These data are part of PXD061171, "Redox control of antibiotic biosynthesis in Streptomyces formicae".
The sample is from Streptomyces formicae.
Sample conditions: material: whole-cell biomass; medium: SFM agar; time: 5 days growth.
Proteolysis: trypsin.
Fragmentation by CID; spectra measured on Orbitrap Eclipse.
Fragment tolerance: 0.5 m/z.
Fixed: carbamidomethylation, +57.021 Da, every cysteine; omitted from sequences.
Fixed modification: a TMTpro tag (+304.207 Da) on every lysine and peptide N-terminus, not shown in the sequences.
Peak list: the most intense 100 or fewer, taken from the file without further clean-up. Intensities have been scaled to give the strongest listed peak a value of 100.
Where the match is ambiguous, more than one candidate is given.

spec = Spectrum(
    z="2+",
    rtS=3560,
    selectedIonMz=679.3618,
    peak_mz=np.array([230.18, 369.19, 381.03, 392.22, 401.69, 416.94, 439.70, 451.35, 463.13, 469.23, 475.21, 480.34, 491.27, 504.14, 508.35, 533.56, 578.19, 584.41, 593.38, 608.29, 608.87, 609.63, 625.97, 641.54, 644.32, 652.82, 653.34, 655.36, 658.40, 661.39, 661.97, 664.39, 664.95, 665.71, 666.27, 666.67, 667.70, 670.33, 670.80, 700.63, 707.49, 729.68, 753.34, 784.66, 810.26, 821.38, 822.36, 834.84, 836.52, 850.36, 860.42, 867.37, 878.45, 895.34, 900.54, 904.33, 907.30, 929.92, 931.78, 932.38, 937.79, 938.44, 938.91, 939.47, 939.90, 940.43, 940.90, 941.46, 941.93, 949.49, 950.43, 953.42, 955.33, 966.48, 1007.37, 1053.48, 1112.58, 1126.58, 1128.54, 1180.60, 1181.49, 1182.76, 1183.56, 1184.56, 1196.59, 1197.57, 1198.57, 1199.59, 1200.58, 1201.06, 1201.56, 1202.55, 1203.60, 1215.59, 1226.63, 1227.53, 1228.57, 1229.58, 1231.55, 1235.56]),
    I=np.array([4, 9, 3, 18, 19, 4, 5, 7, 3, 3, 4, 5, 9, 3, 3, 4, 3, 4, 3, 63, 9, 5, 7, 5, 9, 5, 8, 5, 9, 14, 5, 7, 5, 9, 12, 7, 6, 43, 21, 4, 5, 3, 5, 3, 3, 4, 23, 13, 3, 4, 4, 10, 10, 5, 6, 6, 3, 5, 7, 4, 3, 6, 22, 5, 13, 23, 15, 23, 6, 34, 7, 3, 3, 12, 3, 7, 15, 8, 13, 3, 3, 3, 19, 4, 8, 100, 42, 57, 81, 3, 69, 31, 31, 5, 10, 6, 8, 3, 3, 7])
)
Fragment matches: parent-H2O^2+ (670.33) | b6 (949.49) | b8 (1183.56) | b1 (392.22) | b7 (1112.58) | y8 (966.48) | y5 (666.27) | y7 (867.37) | b5 (878.45) | b2 (491.27) | a4 (664.39) | b6 isotope (950.43) | y6 (753.34) | y4 (480.34) | b6-NH3 (932.38) | b8 isotope (1184.56) | b5-H2O (860.42) | y7-NH3 (850.36)
Ranked matches:
* SVNSWAYAR [90%]
Theoretical neutral mass: 1356.7111 Da; Mass error: -1.5 ppm; Matched intensity: 18%; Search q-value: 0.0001; Source protein: DNA-directed RNA polymerase specialized sigma24 family protein (KY5_2215, A0A291Q6W4); Position in protein: 520-528; Species: Streptomyces formicae; Order not shown by the fragments: none